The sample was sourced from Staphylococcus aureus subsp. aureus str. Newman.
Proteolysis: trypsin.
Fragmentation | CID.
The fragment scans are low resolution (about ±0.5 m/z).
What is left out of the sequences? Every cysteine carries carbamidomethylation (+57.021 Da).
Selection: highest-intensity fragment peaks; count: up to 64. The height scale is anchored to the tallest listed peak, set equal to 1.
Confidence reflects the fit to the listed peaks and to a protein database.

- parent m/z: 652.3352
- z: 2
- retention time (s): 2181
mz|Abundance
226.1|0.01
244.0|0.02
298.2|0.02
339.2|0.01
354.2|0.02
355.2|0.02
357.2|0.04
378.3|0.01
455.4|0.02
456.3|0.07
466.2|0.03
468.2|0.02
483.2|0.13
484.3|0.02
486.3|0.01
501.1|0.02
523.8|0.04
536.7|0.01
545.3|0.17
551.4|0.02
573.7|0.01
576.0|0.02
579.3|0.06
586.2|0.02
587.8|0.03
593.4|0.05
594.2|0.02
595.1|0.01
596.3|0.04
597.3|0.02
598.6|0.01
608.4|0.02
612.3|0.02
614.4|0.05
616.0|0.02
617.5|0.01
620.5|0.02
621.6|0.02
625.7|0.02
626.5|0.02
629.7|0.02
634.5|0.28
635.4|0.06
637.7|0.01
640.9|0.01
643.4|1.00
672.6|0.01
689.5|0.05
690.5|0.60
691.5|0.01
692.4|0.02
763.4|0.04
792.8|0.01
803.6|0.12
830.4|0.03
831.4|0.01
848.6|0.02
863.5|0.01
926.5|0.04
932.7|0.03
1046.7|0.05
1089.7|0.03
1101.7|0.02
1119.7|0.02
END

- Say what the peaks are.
  precursor-H2O++ 643.4; y6 690.5; b4-H2O 483.2; y7 803.6; y4 456.3; y9 1046.7; y5 593.4; b5 614.4; b7-H2O 830.4; y8 932.7; y10++ 587.8; b3-H2O 354.2; y5 13C 594.2; y6 13C 691.5

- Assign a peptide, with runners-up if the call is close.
  EQNELPHGTIR[+10.0083] (0.99)

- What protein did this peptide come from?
  Probable succinyl-diaminopimelate desuccinylase (NWMN_1929, A0A0H3K9H0), residues 143 to 153.